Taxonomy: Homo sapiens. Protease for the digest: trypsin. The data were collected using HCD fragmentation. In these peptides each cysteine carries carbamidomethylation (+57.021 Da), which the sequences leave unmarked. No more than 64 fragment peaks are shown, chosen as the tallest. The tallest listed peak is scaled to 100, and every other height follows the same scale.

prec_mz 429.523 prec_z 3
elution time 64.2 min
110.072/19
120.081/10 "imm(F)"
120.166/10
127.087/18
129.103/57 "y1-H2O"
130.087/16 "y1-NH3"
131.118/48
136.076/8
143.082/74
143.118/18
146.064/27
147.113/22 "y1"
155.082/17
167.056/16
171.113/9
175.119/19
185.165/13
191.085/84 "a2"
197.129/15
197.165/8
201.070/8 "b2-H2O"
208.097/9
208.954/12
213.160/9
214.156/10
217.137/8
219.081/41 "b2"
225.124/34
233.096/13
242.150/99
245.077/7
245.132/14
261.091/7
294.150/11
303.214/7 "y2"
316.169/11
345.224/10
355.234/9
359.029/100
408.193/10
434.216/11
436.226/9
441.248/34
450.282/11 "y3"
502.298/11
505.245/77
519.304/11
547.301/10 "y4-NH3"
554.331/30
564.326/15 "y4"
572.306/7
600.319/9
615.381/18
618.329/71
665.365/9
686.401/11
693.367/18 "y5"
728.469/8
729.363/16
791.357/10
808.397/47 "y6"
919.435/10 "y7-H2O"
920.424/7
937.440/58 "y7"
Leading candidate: MSMEDENFRK
Match confidence: 99%
Mods: none
Molecular formula: C52H83N15O19S2
Monoisotopic mass: 1285.5431 Da
Intensity explained: 28%
Bonds covered: 8 of 9
Source protein: Zinc finger CCCH domain-containing protein 14 (ZC3H14, Q6PJT7)
Measured neutral mass: 1285.547 Da
Stretches of unproven order: M1-S2